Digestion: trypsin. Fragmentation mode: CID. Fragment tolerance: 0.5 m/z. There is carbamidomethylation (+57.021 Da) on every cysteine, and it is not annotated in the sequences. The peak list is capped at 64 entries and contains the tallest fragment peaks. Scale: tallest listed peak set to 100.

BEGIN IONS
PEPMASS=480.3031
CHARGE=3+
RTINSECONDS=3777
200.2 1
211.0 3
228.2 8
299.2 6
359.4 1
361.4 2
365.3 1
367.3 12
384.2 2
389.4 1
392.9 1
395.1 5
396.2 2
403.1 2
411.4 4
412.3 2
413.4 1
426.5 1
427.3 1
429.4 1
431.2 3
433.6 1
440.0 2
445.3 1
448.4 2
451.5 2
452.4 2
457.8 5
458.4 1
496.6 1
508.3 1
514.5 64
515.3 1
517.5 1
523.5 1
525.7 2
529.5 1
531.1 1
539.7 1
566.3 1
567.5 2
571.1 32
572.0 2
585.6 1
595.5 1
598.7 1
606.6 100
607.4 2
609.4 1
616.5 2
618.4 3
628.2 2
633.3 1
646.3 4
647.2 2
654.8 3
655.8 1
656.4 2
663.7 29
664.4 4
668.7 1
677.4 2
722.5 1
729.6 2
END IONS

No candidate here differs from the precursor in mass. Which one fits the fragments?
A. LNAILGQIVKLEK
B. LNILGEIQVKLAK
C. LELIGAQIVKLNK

A
Matches (b and y ions) = 16 for A, 4 for B and 4 for C.

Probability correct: 0.99
Peak assignments:
729.6  y6
457.8  y8(2+) +GQ
514.5  y9(2+) +L
571.1  y10(2+) +I
606.6  y11(2+) +A
663.7  y12(2+) +N
228.2  b2 +LN
299.2  b3 +A